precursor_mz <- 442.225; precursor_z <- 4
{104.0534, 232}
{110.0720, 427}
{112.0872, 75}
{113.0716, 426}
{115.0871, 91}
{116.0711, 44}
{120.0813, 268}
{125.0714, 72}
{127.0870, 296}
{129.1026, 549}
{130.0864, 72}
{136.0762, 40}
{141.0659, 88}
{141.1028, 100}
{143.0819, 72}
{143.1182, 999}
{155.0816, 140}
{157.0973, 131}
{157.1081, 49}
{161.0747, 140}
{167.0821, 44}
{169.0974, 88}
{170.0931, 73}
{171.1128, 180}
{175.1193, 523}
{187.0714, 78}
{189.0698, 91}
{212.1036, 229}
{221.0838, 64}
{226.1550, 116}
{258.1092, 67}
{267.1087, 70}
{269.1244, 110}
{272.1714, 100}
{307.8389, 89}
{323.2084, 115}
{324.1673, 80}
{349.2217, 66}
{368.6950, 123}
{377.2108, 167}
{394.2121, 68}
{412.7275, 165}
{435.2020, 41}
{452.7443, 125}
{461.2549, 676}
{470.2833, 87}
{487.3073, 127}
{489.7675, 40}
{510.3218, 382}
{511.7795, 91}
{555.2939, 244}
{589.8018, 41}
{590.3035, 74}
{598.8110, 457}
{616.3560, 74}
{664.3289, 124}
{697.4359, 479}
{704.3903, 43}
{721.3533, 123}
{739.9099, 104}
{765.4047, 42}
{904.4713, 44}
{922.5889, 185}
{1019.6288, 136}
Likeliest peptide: GLGPNMSSTPAHEVGRR 99%
Intensity explained: 66%
Protein match: Peregrin (BRPF1, P55201)
Position in protein: 873-889
Matched peaks: 104.05 is imm(M), 110.07 is imm(H), 112.09 is imm(R-NH3), 127.09 is GP-CO internal, 129.10 is VG-CO internal, 130.09 is y3³⁺, 141.10 is PA-CO internal, 143.12 is a2, 155.08 is GP internal, 157.10 is VG internal, 157.11 is y1-H2O, 169.10 is PA internal, 171.11 is b2, 175.12 is y1, 212.10 is PN internal, 267.11 is HE internal, 269.12 is GPN internal, 307.84 is y8³⁺, 368.70 is y6-NH3²⁺, 377.21 is y6²⁺, 412.73 is y7²⁺, 435.20 is PAHE internal, 452.74 is y8-NH3²⁺, 461.25 is y8²⁺, 470.28 is y4-NH3, 487.31 is y4, 511.78 is y9²⁺, 555.29 is y10²⁺, 589.80 is y11-H2O²⁺, 590.30 is y11-NH3²⁺, 598.81 is y11²⁺, 616.36 is y5, 664.33 is y12²⁺, 721.35 is y13²⁺, 904.47 is y8-NH3

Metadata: The sample comes from Homo sapiens. Recorded for this sample: strain: primary human umbilical vein endothelial cells (HUVEC); material: cells; extract: nuclear protein fraction; treatment: untreated control; method: Q Exactive, data-dependent label-free. Proteins were proteolysed with trypsin. These are HCD spectra.